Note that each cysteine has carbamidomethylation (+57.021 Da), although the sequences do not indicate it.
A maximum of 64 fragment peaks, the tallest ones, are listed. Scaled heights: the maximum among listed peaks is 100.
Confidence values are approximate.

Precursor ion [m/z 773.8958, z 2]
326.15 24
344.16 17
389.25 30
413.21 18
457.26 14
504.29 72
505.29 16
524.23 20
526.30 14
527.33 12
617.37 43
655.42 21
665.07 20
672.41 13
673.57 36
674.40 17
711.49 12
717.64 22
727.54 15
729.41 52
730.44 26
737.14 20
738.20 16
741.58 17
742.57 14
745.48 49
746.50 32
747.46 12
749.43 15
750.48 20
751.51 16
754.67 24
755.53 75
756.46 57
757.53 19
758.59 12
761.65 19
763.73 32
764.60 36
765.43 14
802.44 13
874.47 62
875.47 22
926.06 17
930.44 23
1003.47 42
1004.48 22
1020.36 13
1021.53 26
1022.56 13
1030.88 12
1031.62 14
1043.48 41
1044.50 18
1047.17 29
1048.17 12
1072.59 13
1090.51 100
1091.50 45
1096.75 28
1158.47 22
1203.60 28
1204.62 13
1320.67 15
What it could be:
- ISE(+14.02)LSEEQIDTLR, 85%
Modified residues: methylation on E3 | Chemical formula: C65H111N17O26 | Calculated monoisotopic mass: 1545.7886 Da | Cleavages seen: 9 of 12 | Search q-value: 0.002 | Neutral mass: 1545.777 Da | Order not fixed by the main ion series: S2-E3, T11-R13
Marked peaks: b3-H2O (326.15) | b3 (344.16) | y3 (389.25) | b4 (457.26) | y4 (504.29) | y4 isotope (505.29) | b5-H2O (526.30) | y5 (617.37) | b6-H2O (655.42) | y12^2+ (717.64) | y6 (745.48) | prec-H2O^2+ (764.60) | b7 (802.44) | y7 (874.47) | y7 isotope (875.47) | b8 (930.44) | y8 (1003.47) | y8 isotope (1004.48) | b9 (1043.48) | b9 isotope (1044.50) | y9 (1090.51) | y9 isotope (1091.50) | b10 (1158.47) | y10 (1203.60) | y10 isotope (1204.62)

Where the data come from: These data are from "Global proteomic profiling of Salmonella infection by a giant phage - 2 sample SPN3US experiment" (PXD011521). The enzyme used for digestion was trypsin. Spectra from LTQ Orbitrap Velos. Low-resolution MS/MS; allow 0.5 m/z on fragment masses.